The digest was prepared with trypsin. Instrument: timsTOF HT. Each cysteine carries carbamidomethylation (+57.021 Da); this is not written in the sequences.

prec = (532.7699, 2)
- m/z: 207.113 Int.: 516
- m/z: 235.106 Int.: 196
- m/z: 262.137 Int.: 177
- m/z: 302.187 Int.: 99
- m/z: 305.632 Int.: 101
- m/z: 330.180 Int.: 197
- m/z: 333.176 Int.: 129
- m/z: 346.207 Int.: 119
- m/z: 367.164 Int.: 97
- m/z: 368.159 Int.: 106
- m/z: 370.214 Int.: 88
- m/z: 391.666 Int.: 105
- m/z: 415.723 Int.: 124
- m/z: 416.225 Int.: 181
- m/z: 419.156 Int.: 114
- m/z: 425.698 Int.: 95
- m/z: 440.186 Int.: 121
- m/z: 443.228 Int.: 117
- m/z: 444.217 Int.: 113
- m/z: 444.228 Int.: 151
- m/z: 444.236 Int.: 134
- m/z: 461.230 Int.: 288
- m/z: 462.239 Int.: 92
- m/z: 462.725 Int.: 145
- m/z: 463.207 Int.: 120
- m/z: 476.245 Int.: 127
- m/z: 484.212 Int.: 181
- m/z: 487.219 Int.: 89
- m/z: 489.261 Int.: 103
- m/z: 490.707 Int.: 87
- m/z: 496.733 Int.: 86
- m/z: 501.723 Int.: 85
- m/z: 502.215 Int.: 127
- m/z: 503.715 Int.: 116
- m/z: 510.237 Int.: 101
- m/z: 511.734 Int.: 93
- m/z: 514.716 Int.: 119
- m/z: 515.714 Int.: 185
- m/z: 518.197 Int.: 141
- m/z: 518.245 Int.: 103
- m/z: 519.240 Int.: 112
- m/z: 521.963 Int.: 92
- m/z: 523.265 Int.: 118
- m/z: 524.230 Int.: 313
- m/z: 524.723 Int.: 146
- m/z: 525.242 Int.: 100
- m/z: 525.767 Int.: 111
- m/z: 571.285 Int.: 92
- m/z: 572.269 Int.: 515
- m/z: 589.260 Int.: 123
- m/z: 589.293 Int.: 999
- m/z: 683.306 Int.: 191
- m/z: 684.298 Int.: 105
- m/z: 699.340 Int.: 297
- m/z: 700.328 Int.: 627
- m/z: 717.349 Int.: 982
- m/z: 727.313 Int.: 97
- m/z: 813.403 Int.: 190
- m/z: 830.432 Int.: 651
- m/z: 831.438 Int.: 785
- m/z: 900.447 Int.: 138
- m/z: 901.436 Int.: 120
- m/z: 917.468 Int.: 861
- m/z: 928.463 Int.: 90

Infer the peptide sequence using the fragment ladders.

The precursor ion (m/z 532.7699, charge 2+) has a neutral mass of 1063.525 Da.

y ions, from the C-terminus, starting at water plus a proton (19.018):
y2 262.137: +243.119 = a gap that could be D + K, or G + W, or R + S
y3 333.176: +71.039 = A
y4 461.230: +128.054 = Q
y5 589.293: +128.063 = Q
y6 717.349: +128.056 = Q
y7 830.432: +113.083 = L/I
y8 917.468: +87.036 = S
Mass difference, last y ion to MH+: 147.06 = F

Stepping through the b ions from the N-terminus, beginning from a proton (1.007):
b2 235.106: +234.099 = a gap that could be A + Y, or F + S, or H + P
b4 476.245: +241.139 = a gap that could be L/I + Q

Partial sequence: FSLQQQA[243.119]. L is written for L/I.

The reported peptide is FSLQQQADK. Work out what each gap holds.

DK weighs 243.122, for the gap of 243.119.
Calculated mass 1063.530 Da; observed 1063.525 Da.

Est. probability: 0.99
Fragment annotation:
* 207.113 = a_2
* 235.106 = b_2
* 262.137 = y_2
* 330.180 = b_3-18
* 333.176 = y_3
* 415.723 = y_7^2
* 443.228 = y_4-18
* 444.217 = y_4-17
* 461.230 = y_4
* 476.245 = b_4
* 571.285 = y_5-18
* 572.269 = y_5-17
* 589.293 = y_5
* 699.340 = y_6-18
* 700.328 = y_6-17
* 717.349 = y_6
* 813.403 = y_7-17
* 830.432 = y_7
* 900.447 = y_8-17
* 917.468 = y_8